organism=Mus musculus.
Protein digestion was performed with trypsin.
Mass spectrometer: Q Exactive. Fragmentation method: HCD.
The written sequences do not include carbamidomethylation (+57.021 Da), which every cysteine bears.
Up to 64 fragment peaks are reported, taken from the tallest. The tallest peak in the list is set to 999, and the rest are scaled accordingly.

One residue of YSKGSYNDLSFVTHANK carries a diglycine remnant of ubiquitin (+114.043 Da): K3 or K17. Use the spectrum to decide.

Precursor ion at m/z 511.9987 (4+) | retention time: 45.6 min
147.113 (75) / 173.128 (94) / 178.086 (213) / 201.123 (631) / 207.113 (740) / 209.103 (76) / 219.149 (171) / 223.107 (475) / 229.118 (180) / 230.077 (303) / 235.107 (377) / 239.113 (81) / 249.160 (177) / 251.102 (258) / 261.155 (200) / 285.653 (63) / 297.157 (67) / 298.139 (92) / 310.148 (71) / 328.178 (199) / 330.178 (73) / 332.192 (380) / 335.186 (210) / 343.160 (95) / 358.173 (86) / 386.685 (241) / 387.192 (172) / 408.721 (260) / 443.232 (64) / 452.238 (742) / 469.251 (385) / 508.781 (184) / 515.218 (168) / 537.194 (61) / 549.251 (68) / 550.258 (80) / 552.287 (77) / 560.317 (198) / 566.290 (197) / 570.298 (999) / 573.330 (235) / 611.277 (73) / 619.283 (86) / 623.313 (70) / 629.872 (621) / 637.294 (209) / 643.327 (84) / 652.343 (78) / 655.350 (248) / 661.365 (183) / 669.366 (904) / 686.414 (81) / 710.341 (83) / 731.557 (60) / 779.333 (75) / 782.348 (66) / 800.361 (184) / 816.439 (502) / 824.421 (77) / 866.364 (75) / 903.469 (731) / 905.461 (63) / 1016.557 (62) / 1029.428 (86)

The modified residue is K3: YSK(+114.04)GSYNDLSFVTHANK. What is seen for y8++ at 452.238, y5 at 570.298 and y6 at 669.366 fits K3 and does not fit K17.

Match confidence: 99%
Annotated peaks: 147.11 y1; 173.13 internal LS-CO; 201.12 internal LS; 207.11 internal SF-CO; 209.10 internal HA; 223.11 a2; 229.12 internal DL; 230.08 internal ND; 235.11 internal SF; 239.11 internal TH; 251.10 b2; 261.16 y2; 285.65 y5++; 310.15 b5-H2O++; 330.18 internal SK(+114.04); 332.19 y3; 335.19 y6++; 343.16 internal NDL; 408.72 y7++; 443.23 y8-H2O++; 452.24 y8++; 469.25 y4; 508.78 y9++; 515.22 b8++; 550.26 b4; 552.29 y5-H2O; 566.29 y10++; 570.30 y5; 619.28 b5-H2O; 623.31 y11++; 637.29 b5; 652.34 y6-NH3; 669.37 y6; 782.35 b6-H2O; 800.36 b6; 816.44 y7; 903.47 y8; 1016.56 y9; 1029.43 b8